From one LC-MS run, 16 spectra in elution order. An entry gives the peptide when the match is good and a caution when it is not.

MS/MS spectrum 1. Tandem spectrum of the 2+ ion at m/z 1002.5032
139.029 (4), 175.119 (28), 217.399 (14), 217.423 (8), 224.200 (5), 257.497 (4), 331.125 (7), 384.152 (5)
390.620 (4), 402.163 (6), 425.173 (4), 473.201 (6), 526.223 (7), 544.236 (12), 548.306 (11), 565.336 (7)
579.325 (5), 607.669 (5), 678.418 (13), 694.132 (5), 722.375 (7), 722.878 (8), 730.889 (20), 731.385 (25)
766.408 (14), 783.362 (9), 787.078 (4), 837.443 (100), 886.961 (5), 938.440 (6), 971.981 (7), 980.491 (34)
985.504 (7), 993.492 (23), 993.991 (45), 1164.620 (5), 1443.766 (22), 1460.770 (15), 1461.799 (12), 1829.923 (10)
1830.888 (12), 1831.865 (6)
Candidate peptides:
1. TGGDAAAPGAAGTQAELPHRR, 90%
Mods: none | Molecular formula: C82H134N30O29 | Mass error: -0.7 ppm | Explained intensity: 65% | Cleavages seen: 8 of 20 | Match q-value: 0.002 | Source protein: Protein ERGIC-53 (Lman1, Q9D0F3)
Fragment annotation: y1 = 175.119, y4 = 565.336, y5 = 678.418, y10 = 1164.620, y14 = 1460.770, y14(2+) = 730.889, y15(2+) = 766.408, y17(2+) = 837.443, b4 = 331.125, b5 = 402.163, b6 = 473.201, b7 = 544.236, y4-NH3 = 548.306, y14-NH3(2+) = 722.375, b5-H2O = 384.152, b7-H2O = 526.223, prec-H2O(2+) = 993.492, prec-NH3(2+) = 993.991, y14-NH3(2+) M+1 = 722.878, y14(2+) M+1 = 731.385

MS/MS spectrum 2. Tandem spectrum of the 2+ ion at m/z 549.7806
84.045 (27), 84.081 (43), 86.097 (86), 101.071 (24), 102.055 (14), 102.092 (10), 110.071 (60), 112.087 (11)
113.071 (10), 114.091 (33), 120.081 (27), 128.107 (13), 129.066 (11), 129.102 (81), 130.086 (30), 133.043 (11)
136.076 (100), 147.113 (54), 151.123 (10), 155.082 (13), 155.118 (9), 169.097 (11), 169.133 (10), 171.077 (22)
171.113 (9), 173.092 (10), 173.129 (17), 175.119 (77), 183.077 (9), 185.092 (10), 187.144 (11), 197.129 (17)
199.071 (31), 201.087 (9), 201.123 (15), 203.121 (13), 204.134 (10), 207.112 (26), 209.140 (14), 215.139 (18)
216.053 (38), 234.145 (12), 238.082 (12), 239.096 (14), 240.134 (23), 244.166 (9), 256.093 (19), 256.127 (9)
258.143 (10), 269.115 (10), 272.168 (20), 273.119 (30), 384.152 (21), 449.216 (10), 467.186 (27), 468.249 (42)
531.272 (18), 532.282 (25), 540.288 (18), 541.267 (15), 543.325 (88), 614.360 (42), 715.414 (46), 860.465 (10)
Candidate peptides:
1. (+26.02)-DGGQTAPASIR, 80%
Fragment annotation: y1 = 175.119, y5 = 543.325, y5(2+) = 272.168, y6 = 614.360, y7 = 715.414, b2 = 199.071, b3 = 256.093, b4 = 384.152, b3-H2O = 238.082, b5-H2O = 467.186, a2 = 171.077, prec-NH3(2+) = 541.267, internal APA = 240.134, internal PAS = 256.127, imm Q-NH3 = 84.045, imm L/I = 86.097, imm Q = 101.071, imm R-NH3 = 112.087

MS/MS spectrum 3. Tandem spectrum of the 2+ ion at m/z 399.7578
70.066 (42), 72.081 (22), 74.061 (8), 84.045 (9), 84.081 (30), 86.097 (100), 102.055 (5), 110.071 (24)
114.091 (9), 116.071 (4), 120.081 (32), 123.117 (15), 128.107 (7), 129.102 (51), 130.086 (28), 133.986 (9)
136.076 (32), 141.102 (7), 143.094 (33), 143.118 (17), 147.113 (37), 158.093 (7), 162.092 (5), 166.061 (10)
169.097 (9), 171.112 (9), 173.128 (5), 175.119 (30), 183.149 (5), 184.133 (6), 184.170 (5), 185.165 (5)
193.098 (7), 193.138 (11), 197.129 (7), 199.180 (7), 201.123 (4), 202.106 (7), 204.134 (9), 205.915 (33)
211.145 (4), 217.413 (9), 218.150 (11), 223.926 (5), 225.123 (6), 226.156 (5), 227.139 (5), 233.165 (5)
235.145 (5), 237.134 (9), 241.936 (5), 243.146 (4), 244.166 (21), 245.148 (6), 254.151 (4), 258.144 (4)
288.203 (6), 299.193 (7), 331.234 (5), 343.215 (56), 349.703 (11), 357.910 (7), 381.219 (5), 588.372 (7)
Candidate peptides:
1. (+42.01)-KSPLLAK, 35%
2. KELPLAK, 10%
3. K(+42.01)SPLLAK, 5%
Fragment annotation under the best match: y1 = 147.113, y2 = 218.150, y3 = 331.234, b1 = 171.112, b2 = 258.144, y1-H2O = 129.102, y1-NH3 = 130.086, y2-NH3 = 201.123, a1 = 143.118, imm P = 70.066, imm K-NH3 = 84.081, imm L/I = 86.097

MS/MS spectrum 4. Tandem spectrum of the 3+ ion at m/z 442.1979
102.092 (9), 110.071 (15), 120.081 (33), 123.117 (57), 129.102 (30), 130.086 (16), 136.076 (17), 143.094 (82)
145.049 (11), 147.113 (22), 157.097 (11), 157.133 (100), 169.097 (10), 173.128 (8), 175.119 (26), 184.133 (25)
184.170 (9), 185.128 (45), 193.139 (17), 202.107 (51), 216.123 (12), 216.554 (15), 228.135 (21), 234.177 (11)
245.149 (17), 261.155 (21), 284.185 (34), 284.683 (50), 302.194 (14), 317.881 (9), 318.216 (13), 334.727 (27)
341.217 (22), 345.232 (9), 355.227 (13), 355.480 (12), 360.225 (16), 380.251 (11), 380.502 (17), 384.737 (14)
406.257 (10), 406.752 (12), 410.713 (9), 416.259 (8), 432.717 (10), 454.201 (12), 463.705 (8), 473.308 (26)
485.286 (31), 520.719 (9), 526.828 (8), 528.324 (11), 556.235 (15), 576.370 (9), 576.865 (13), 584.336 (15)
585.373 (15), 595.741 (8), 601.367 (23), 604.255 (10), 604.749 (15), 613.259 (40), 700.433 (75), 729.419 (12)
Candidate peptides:
1. VNADEVGGEALGR plus a calcium ion in place of two protons (+37.947 Da), site not determined, 35%
Fragment annotation: y1 = 175.119, y4 = 416.259, y10(2+) = 520.719, y11(2+) = 556.235, y12(2+) = 613.259, y9-H2O(2+) = 454.201, y12-H2O(2+) = 604.255, y12-NH3(2+) = 604.749

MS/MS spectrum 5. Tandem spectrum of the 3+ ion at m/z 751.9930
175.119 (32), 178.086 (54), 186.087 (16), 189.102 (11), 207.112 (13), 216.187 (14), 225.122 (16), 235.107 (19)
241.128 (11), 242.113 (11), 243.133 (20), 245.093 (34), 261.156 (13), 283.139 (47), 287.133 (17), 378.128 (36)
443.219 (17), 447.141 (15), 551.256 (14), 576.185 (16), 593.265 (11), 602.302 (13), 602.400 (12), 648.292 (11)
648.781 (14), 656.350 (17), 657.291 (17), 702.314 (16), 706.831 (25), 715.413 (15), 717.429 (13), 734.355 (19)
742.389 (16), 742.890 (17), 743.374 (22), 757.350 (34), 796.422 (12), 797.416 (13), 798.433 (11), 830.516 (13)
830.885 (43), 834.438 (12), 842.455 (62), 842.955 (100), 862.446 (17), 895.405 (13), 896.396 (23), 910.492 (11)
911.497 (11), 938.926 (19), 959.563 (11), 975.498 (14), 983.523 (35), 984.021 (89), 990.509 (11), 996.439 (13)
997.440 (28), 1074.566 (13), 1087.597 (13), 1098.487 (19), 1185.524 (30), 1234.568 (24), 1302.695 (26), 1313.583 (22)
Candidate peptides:
1. (+42.01)-YGDSEFTVQSTTGHC(+57.02)VHMR, 85%
Mods: acetylation on the N-terminus and carbamidomethylation on C15 | Molecular formula: C94H140N28O33S2 | Mass error: -0.3 ppm | Explained intensity: 39% | Cleavages seen: 14 of 18 | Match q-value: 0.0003 | Source protein: Heterogeneous nuclear ribonucleoprotein F (Hnrnpf, Q9Z2X1)
Fragment annotation: y1 = 175.119, y3 = 443.219, y5 = 702.314, y7 = 896.396, y8 = 997.440, y9 = 1098.487, y10 = 1185.524, y10(2+) = 593.265, y11 = 1313.583, y11(2+) = 657.291, y12(2+) = 706.831, y13(2+) = 757.350, y14(2+) = 830.885, y15(2+) = 895.405, y16(2+) = 938.926, y17(2+) = 996.439, b3 = 378.128, y11-H2O(2+) = 648.292, y11-NH3(2+) = 648.781, b2-H2O = 245.093, b5-H2O = 576.185, a1 = 178.086, a2 = 235.107

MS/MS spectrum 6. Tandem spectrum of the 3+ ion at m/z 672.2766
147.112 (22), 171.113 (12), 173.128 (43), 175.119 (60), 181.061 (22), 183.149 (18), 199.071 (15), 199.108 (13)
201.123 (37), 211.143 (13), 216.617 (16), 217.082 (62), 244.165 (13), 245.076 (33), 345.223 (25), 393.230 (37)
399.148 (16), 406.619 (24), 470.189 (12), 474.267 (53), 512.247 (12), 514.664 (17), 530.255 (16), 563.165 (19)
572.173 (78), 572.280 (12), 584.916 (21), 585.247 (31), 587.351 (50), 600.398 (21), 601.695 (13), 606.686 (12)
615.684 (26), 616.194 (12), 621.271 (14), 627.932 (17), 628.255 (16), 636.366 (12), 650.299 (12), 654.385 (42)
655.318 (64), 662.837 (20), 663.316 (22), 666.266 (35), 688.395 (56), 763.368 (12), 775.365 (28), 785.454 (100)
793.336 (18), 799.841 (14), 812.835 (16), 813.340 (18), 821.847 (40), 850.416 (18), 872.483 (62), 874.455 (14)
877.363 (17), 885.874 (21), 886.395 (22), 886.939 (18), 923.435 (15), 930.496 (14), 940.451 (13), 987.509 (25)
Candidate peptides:
1. DEQGSAADSEDSPTIEAVR + a calcium ion in place of two protons (+37.947 Da) (site open), 90%
Source protein: Delta-aminolevulinic acid dehydratase (Alad, P10518)
Fragment annotation: y1 = 175.119, y3 = 345.223, y4 = 474.267, y5 = 587.351, y6 = 688.395, y7 = 785.454, y7(2+) = 393.230, y8 = 872.483, y9 = 987.509, y15(2+) = 793.336, y16(2+) = 821.847, y17(2+) = 885.874, b2 = 245.076, y16-H2O(2+) = 812.835, y16-NH3(2+) = 813.340, y17-NH3(2+) = 877.363, a2 = 217.082, prec-H2O(3+) = 666.266, internal AV = 171.113, internal PT = 199.108

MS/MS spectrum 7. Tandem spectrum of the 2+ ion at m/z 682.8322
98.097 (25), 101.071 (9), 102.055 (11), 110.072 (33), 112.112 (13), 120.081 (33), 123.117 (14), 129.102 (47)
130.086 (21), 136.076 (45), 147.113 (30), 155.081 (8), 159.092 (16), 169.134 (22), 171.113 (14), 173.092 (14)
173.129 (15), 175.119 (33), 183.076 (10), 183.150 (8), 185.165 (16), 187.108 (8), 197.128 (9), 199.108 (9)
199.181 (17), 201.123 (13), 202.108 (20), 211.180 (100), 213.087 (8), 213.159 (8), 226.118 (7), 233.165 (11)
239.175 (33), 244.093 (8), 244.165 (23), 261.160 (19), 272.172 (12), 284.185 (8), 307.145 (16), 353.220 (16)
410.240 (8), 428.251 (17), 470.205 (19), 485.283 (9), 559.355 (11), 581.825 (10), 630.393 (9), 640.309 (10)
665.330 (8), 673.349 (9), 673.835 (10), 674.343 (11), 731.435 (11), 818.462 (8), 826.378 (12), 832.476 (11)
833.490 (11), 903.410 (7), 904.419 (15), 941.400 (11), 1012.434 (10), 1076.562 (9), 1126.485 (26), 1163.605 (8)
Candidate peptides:
1. (+26.02)-LVNADGEAVYC(+57.02)K, 85%
Mods: an acetaldehyde adduct on the N-terminus and carbamidomethylation on C11 | Mass error: +4.1 ppm | Explained intensity: 41% | Cleavages seen: 8 of 11 | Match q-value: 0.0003 | Source protein: Catalase (Cat, P24270)
Fragment annotation: y1 = 147.113, y2 = 307.145, y3 = 470.205, y5 = 640.309, y7 = 826.378, y8 = 941.400, y9 = 1012.434, y10 = 1126.485, b2 = 239.175, b3 = 353.220, y1-H2O = 129.102, y1-NH3 = 130.086, a1 = 112.112, a2 = 211.180, prec-H2O(2+) = 673.835, internal ADG = 244.093, imm E = 102.055, imm Y = 136.076

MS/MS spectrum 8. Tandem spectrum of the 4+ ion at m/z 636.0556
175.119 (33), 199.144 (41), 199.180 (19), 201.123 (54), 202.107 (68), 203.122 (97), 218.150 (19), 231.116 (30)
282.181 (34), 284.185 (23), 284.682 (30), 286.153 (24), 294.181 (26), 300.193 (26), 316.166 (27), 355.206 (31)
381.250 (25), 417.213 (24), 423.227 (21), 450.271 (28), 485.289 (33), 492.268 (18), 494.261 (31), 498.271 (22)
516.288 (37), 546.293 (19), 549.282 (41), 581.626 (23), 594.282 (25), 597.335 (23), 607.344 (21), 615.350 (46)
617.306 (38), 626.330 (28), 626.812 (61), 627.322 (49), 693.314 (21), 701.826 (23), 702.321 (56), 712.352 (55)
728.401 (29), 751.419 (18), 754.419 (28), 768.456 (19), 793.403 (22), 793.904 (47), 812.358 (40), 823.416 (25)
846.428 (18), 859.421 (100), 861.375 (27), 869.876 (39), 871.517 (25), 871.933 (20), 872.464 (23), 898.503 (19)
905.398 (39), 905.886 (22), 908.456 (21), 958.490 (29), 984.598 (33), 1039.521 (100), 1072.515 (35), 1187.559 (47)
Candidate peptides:
1. VVTVFSVADGYSEN(+0.98)NVFYGHHAK, 55%
2. VVTVFSVADGYSENN(+0.98)VFYGHHAK, 45%
The fragments leave the site open.
Source protein: WD repeat-containing protein 1 (Wdr1, O88342)
Fragment annotation under the best match: y2 = 218.150, y3 = 355.206, y4 = 492.268, y6 = 712.352, y7 = 859.421, y8 = 958.490, y10 = 1187.559, y10(2+) = 594.282, y12(2+) = 702.321, y14(2+) = 812.358, y15(2+) = 869.876, y16(2+) = 905.398, b2 = 199.144, b3 = 300.193, y2-NH3 = 201.123, y12-H2O(2+) = 693.314, b3-H2O = 282.181, b4-H2O = 381.250, b6-H2O = 615.350

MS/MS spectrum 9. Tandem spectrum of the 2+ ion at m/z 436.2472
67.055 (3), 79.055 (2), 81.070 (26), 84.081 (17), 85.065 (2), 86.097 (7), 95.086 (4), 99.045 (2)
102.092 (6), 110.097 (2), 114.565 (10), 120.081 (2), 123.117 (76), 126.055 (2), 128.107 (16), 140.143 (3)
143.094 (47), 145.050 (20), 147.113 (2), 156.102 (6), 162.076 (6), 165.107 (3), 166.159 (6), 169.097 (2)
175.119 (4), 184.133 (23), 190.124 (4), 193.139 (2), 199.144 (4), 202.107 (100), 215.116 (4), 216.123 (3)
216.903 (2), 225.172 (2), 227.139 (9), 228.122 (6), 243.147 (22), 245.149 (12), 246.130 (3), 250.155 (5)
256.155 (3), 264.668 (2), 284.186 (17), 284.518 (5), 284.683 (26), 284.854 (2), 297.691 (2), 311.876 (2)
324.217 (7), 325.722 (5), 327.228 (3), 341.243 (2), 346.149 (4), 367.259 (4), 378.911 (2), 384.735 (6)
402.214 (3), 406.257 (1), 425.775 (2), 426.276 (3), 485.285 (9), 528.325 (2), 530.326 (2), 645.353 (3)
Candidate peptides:
1. (+42.01)-LADLIER, 25%
Fragment annotation: y1 = 175.119, y4 = 530.326, y5 = 645.353, b1 = 156.102, b2 = 227.139, a1 = 128.107, a2 = 199.144, imm L/I = 86.097

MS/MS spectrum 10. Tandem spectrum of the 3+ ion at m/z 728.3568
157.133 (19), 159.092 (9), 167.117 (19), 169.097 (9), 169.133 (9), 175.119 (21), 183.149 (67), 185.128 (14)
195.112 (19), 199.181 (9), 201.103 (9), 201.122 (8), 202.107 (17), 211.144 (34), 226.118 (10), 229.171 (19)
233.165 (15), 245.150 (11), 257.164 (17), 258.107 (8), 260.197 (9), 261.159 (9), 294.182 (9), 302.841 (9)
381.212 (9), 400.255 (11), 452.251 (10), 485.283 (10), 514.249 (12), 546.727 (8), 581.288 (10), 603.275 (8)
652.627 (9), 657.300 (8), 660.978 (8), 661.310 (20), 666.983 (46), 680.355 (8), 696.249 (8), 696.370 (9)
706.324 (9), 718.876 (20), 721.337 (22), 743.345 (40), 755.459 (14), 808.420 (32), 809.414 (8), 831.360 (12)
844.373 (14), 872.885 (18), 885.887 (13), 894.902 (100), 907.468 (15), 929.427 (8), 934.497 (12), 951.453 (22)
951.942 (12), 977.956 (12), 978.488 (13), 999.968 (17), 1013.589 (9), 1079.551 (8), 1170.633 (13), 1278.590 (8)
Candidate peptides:
1. LAPITSDPTEAAAVGAVEASFK with a calcium ion in place of two protons (+37.947 Da); the site is not settled, 90%
Source protein: Pyruvate kinase PKM (Pkm, P52480)
Fragment annotation: y2 = 294.182, y3 = 381.212, y4 = 452.251, y5 = 581.288, y6 = 680.355, y8 = 808.420, y15(2+) = 743.345, y17(2+) = 844.373, y18(2+) = 894.902, y19(2+) = 951.453, y20(2+) = 999.968, y20(3+) = 666.983, b2 = 185.128, y18-H2O(2+) = 885.887, b2-H2O = 167.117, a2 = 157.133, internal PITSD = 514.249

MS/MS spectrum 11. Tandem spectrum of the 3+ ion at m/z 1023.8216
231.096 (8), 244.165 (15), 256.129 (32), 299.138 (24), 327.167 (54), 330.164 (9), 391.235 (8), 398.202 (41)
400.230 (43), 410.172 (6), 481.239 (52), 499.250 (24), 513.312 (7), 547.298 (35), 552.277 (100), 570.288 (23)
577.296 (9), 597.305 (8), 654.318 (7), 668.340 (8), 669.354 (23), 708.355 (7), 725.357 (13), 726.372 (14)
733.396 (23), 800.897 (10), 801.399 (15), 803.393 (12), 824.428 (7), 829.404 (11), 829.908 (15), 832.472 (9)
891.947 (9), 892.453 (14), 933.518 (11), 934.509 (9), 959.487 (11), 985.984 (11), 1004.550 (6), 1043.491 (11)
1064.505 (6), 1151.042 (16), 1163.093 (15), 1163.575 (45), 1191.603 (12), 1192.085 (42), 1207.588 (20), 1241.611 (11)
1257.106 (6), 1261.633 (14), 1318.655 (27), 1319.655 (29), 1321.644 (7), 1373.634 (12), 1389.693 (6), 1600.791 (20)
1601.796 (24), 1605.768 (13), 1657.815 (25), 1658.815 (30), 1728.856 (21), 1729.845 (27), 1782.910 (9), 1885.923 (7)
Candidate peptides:
1. YYTEVITNN(+0.98)GMPLAKEDEFLYGEFPK, 85%
Mods: deamidation on N9 | Molecular formula: C142H205N29O45S | Mass error: +2.1 ppm | Explained intensity: 15% | Cleavages seen: 11 of 25 | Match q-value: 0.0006 | Source protein: Lactase/phlorizin hydrolase (Lct, F8VPT3)
Fragment annotation: y2 = 244.165, y3 = 391.235, y5 = 577.296, y11 = 1373.634, y15 = 1782.910, y15(2+) = 891.947, y17(2+) = 985.984, y18(2+) = 1043.491, y20(2+) = 1151.042, y21(2+) = 1207.588, y22(2+) = 1257.106, y23(2+) = 1321.644, b3-H2O = 410.172, a2 = 299.138, y15(2+) M+1 = 892.453

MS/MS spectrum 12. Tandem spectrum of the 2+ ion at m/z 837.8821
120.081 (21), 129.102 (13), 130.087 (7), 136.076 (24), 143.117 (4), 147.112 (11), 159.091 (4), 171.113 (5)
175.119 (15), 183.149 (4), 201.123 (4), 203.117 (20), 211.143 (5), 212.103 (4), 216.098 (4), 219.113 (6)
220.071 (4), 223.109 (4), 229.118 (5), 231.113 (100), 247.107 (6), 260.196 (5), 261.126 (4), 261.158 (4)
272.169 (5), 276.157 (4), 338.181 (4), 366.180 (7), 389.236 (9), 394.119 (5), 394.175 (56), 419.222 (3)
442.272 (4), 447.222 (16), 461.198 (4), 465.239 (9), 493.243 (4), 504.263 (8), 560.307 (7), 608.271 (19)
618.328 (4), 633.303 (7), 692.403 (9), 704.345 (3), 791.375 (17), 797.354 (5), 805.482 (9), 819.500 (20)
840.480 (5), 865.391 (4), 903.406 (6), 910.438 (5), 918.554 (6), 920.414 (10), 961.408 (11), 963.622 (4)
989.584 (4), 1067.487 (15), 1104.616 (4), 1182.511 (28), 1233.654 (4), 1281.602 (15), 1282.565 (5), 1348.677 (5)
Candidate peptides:
1. (+26.02)-FGYVDFESAEDLEK, 90%
Mods: an acetaldehyde adduct on the N-terminus | Mass error: +2.1 ppm | Explained intensity: 60% | Cleavages seen: 12 of 13 | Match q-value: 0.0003 | Source protein: Nucleolin (Ncl, P09405)
Fragment annotation: y1 = 147.112, y2 = 276.157, y3 = 389.236, y4 = 504.263, y5 = 633.303, y6 = 704.345, y7 = 791.375, y8 = 920.414, y9 = 1067.487, y10 = 1182.511, b2 = 231.113, b3 = 394.175, b4 = 493.243, b5 = 608.271, y1-H2O = 129.102, y1-NH3 = 130.087, a2 = 203.117, a3 = 366.180, internal DL-CO = 201.123, internal DL = 229.118, imm F = 120.081, imm Y = 136.076

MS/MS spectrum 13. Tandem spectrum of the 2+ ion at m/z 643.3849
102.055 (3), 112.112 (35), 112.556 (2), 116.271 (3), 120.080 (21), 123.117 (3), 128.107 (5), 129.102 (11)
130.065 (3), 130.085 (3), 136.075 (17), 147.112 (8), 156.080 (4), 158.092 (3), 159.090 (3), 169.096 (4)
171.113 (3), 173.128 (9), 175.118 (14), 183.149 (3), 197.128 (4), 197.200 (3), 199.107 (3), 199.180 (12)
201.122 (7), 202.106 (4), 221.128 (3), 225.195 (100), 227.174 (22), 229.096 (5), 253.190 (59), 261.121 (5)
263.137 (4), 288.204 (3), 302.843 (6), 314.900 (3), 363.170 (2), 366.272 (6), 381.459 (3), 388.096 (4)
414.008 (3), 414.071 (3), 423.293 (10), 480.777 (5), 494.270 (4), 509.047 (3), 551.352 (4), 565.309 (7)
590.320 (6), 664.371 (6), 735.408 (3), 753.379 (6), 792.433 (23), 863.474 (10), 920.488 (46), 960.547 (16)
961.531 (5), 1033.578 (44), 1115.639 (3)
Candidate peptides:
1. (+26.02)-LLLGAGAVAYGVR, 80%
Fragment annotation: y1 = 175.118, y4 = 494.270, y5 = 565.309, y6 = 664.371, y7 = 735.408, y8 = 792.433, y9 = 863.474, y10 = 920.488, y11 = 1033.578, b2 = 253.190, b3 = 366.272, b4 = 423.293, b6 = 551.352, y1-NH3 = 158.092, a1 = 112.112, a2 = 225.195, internal LG = 171.113, internal LL-CO = 199.180, internal LL = 227.174, imm Y = 136.075

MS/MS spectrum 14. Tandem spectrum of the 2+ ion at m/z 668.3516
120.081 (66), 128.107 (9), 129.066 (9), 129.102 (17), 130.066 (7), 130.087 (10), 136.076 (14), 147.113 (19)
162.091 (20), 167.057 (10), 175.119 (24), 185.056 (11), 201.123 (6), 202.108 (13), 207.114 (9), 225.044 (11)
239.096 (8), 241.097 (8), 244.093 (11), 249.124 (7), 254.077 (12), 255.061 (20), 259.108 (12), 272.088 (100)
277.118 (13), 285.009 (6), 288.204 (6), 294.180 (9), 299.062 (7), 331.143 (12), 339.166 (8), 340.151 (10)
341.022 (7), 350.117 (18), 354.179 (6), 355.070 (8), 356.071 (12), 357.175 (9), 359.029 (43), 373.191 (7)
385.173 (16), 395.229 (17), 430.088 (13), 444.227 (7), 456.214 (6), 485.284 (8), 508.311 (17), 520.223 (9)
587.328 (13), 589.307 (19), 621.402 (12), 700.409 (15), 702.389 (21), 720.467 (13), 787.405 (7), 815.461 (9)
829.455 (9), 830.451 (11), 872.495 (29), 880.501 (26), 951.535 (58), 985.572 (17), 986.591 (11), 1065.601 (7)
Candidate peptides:
1. (+42.01)-DNIAC(+57.02)VILTFK, 75%
Fragment annotation: y1 = 147.113, y2 = 294.180, y3 = 395.229, y4 = 508.311, y5 = 621.402, y6 = 720.467, y7 = 880.501, y8 = 951.535, b2 = 272.088, b3 = 385.173, b4 = 456.214, y1-H2O = 129.102, y1-NH3 = 130.087, b2-H2O = 254.077, b2-NH3 = 255.061, a2 = 244.093, a3 = 357.175, internal TF = 249.124, internal AC(+57.02)V = 331.143, internal C(+57.02)VI = 373.191, internal IAC(+57.02)V = 444.227, imm F = 120.081

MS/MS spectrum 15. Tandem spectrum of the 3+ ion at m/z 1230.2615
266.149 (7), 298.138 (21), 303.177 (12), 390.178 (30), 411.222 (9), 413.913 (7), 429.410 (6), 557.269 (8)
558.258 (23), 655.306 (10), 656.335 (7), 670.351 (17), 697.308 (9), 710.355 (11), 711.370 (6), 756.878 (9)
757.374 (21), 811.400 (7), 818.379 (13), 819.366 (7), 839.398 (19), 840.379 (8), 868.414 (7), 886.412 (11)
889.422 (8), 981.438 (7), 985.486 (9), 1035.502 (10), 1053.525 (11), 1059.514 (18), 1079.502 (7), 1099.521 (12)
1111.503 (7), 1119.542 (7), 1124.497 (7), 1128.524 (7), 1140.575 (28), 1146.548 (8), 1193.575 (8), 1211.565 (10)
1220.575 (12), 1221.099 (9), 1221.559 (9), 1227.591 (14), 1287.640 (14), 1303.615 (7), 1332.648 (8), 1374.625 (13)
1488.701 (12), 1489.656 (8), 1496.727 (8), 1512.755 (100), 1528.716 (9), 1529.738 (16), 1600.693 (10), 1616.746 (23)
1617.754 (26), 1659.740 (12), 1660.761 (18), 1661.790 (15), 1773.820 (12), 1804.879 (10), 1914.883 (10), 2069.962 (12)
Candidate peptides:
1. NQFPPAYAGISEVNQPAELM(+15.99)PQFSTIEYMIQR with an M+3 precursor, 70%
2. NQFPPAYAGISEVN(+0.98)QPAELM(+15.99)PQFSTIEYMIQR with an M+2 precursor, 10%
3. NQFPPAYAGISEVNQ(+0.98)PAELM(+15.99)PQFSTIEYMIQR with an M+2 precursor, 5%
Deamidation and a 13C precursor both add about 1 Da.
Source protein: Protein transport protein Sec23B (Sec23b, Q9D662)
Fragment annotation under the best match: y2 = 303.177, y5 = 710.355, y6 = 839.398, y8 = 1053.525, y9 = 1140.575, y10 = 1287.640, y12 = 1512.755, y12(2+) = 756.878, y17 = 2069.962, y17(2+) = 1035.502, y18(2+) = 1099.521, b3 = 390.178, b6 = 655.306, b7 = 818.379, b8 = 889.422, b10 = 1059.514, b11 = 1146.548, b14 = 1488.701, b15 = 1616.746, b11-H2O = 1128.524, internal PPA = 266.149, internal PAE = 298.138, internal PAEL = 411.222, internal PPAYAG = 557.269, internal PAELM(+15.99) = 558.258, y12(2+) M+1 = 757.374, b15 M+1 = 1617.754

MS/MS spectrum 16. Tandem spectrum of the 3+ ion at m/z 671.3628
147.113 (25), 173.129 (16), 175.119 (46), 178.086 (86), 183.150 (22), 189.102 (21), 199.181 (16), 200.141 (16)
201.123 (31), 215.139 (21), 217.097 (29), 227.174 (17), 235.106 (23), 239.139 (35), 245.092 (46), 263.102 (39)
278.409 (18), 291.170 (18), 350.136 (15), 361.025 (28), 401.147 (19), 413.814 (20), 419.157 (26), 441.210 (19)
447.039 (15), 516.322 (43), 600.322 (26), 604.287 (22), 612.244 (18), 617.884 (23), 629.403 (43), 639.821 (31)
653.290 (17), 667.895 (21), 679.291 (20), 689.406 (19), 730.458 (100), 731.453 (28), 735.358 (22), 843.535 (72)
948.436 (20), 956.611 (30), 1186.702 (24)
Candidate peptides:
1. (+42.01)-YGSSLEFTELLTLVNRK, 90%
Mods: acetylation on the N-terminus | Molecular formula: C91H146N22O29 | Mass error: +2.0 ppm | Explained intensity: 56% | Cleavages seen: 10 of 16 | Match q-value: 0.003 | Source protein: Caspase-6 (Casp6, O08738)
Fragment annotation: y1 = 147.113, y4 = 516.322, y5 = 629.403, y6 = 730.458, y7 = 843.535, y8 = 956.611, y10 = 1186.702, b2 = 263.102, b3 = 350.136, b6 = 679.291, b2-H2O = 245.092, b4-H2O = 419.157, a1 = 178.086, a2 = 235.106, internal SL-CO = 173.129, internal LL-CO = 199.181, internal SL = 201.123, internal LT = 215.139, internal LL = 227.174

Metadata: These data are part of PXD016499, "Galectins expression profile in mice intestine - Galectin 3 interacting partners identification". The sample under study is from Mus musculus. Experimental condition: strain: C57BL/6; material: jejunum enterocytes. Proteins were digested with trypsin. Acquired with HCD fragmentation.